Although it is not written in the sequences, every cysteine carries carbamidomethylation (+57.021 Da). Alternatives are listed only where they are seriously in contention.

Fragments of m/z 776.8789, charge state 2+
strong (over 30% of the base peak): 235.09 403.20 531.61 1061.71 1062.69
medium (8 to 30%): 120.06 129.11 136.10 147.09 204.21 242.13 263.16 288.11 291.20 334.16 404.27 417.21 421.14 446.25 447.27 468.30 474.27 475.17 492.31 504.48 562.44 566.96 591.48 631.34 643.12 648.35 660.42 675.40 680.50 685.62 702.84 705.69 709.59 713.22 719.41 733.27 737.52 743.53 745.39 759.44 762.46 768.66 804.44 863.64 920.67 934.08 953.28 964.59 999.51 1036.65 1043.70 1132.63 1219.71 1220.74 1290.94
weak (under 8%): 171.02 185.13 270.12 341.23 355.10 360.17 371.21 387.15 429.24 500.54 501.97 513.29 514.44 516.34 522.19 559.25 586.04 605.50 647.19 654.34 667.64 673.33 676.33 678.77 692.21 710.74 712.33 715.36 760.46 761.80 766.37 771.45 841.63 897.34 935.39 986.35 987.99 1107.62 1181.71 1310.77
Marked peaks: y1 +K 147.09, y2 +G 204.21, y3 +S 291.20, y5 +GV 447.27, y6 +D 562.44, y7 +L 675.40, y8 +S 762.46, y9 +T 863.64, y10 +T 964.59, y11 +P 1061.71, y11²⁺ 531.61, y12 +A 1132.63, y12²⁺ 566.96, y13 +S 1219.71, y15²⁺ +FA 719.41, b2 +DF 263.16, b3 +A 334.16, b4 +S 421.14, b5 +A 492.31, y1-H2O 129.11, y5-H2O 429.24, y8-NH3 745.39, b4-H2O 403.20, b5-H2O 474.27, b7-NH3 673.33, a2 235.09, Imm-F 120.06, b4-H2O iso1 404.27, y11 iso1 1062.69, y13 iso1 1220.74
Candidate: DFASAPTTSLDGVSGK (confidence 0.99)
Elemental formula: C66H105N17O26
Theoretical neutral mass: 1551.7417 Da
Bonds covered: 14 of 15
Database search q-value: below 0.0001
Taxon: Toxoplasma gondii
Measured neutral mass: 1551.743 Da

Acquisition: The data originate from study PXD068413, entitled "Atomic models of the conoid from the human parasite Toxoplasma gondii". In terms of species, the sample is from Toxoplasma gondii. Digestion was done with trypsin. Tandem mass spectra were obtained on Orbitrap Eclipse. Expect fragment mass errors of up to 0.5 m/z.